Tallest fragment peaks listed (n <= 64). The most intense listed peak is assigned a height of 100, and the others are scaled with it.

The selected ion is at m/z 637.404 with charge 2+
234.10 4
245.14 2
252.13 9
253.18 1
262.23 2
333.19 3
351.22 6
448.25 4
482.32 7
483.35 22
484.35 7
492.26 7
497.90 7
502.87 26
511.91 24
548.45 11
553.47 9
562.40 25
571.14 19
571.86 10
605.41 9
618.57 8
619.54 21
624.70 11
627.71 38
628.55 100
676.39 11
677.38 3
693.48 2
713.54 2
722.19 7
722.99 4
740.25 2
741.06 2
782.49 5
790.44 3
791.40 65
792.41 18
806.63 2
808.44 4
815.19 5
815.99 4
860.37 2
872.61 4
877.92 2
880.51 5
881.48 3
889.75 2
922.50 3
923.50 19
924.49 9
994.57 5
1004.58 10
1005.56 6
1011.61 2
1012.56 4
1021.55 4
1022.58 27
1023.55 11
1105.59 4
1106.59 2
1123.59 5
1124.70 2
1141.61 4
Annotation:
ion	m/z
y(2)	252.13
y(3)	351.22
y(4)	483.35
y(7)	782.49
y(9)	1012.56
b(2)	262.23
b(4)	492.26
b(5)	605.41
b(6)	676.39
b(7)	791.40
b(8)	923.50
b(9)	1022.58
b(9)++	511.91
b(10)	1123.59
b(10)++	562.40
y(3)-H2O	333.19
b(2)-NH3	245.14
b(9)-H2O	1004.58
b(10)-H2O	1105.59
parent-H2O++	628.55
y(4) 13C	484.35
b(6) 13C	677.38
b(7) 13C	792.41
b(8) 13C	924.49
b(9) 13C	1023.55
b(10) 13C	1124.70
Possible identities:
1. VR(+6)TELADK(+4)VTK(+4) [almost certain, 99%]
PTMs: a heavy SILAC label on R2, a SILAC label on K8 and a SILAC label on K11
Calculated mass: 1272.7948 Da
Backbone bonds with an ion: 8 of 10
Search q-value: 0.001
From protein: Myosin-9 (MYH9, P35579)
Residues: 1267-1277
Organism: Homo sapiens
Observed mass: 1272.793 Da

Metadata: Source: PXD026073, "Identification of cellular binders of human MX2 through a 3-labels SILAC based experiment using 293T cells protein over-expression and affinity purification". The sample was obtained from Homo sapiens. Sample conditions: strain: 293T; material: cell lysate; extract: streptavidin affinity purification. Digestion: trypsin. Source instrument: LTQ Orbitrap Velos. Fragments were measured at unit resolution, so match them within 0.5 m/z.